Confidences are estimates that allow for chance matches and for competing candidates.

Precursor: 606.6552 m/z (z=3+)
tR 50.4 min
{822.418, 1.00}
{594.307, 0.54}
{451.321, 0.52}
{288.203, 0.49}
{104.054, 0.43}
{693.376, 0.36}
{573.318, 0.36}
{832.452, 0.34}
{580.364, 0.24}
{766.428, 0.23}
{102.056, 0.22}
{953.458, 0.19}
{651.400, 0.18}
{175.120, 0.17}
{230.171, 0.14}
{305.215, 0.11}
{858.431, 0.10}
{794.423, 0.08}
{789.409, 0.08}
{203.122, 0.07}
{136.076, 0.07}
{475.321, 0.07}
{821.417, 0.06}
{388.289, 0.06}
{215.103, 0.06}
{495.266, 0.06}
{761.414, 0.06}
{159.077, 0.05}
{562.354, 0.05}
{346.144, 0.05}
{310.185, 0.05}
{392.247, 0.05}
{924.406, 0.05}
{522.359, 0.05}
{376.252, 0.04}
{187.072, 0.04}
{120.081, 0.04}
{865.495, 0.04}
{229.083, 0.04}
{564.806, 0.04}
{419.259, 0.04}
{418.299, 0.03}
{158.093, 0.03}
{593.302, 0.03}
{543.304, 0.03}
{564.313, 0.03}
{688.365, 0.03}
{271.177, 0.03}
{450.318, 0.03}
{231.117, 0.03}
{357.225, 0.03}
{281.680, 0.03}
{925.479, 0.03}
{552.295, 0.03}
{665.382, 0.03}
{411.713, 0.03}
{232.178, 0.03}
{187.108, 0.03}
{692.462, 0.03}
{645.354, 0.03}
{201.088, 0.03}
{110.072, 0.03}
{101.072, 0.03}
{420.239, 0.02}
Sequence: (+304.21)-SSDVEMVDAEK(+304.21) 0.99
Mods: a TMTpro tag on the N-terminus and a TMTpro tag on K11
Formula: C64[13C]14H130N14[15N]4O28S
Monoisotopic mass: 1816.9374 Da
Precursor error: +3.5 ppm
Matched intensity: 61%
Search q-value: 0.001
Residues whose order the peaks leave open: S2-D3
Labelled peaks: 451.321 = y_1+ +K(+304.21), 580.364 = y_2+ +E, 651.400 = y_3+ +A, 766.428 = y_4+ +D, 865.495 = y_5+ +V, 392.247 = b_1+ +(+304.21)-S, 594.307 = b_3+ +SD, 693.376 = b_4+ +V, 822.418 = b_5+ +E, 953.458 = b_6+ +M, 562.354 = y_2-H2O+, 281.680 = y_2-H2O++, 665.382 = a_4+, 794.423 = a_5+, 159.077 = int DA-CO, 187.072 = int DA, 187.108 = int DV-CO, 201.088 = int AE, 203.122 = int MV-CO, 215.103 = int DV, 231.117 = int MV, 346.144 = int MVD, 102.056 = imm. E, 104.054 = imm. M, 305.215 = intact tag

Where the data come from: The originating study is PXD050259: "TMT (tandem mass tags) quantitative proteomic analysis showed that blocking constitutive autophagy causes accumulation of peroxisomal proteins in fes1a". Species: Arabidopsis thaliana. Conditions of this sample: material: seedlings; medium: MS solid medium. Digested with trypsin. Acquisition: HCD on Q Exactive HF.